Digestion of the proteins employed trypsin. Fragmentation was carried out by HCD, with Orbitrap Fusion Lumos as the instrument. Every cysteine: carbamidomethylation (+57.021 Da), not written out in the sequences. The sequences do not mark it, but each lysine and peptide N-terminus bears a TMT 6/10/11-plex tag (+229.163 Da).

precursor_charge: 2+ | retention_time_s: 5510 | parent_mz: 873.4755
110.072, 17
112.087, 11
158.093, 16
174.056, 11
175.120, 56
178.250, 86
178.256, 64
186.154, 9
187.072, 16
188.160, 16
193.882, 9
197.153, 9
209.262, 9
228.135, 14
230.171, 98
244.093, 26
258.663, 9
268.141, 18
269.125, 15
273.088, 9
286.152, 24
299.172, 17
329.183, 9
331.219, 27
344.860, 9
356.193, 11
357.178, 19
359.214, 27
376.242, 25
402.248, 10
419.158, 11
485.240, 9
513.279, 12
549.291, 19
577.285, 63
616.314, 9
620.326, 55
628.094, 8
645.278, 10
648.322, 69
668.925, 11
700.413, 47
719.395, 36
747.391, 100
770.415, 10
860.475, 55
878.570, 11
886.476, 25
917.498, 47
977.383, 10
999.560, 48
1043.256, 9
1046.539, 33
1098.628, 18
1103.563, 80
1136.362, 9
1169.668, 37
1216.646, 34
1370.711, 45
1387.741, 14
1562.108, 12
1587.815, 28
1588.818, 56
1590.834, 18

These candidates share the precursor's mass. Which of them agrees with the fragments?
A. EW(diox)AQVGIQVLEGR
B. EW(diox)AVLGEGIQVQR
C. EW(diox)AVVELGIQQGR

Final answer: B, EW(diox)AVLGEGIQVQR.

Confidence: fairly confident, 90%
Explained peaks:
175.120	y1
402.248	y3
700.413	y6
886.476	y8
999.560	y9
1098.628	y10
1169.668	y11
1387.741	y12
359.214	b1
577.285	b2
648.322	b3
747.391	b4
860.475	b5
917.498	b6
1046.539	b7
1103.563	b8
1216.646	b9
158.093	y1-NH3
286.152	y2-NH3
513.279	y4-NH3
1370.711	y12-NH3
331.219	a1
549.291	a2
620.326	a3
719.395	a4
187.072	int GE
228.135	int QV
244.093	int GEG
299.172	int GIQ
356.193	int QVQ
357.178	int LGEG
112.087	Imm-R-NH3
230.171	tag ion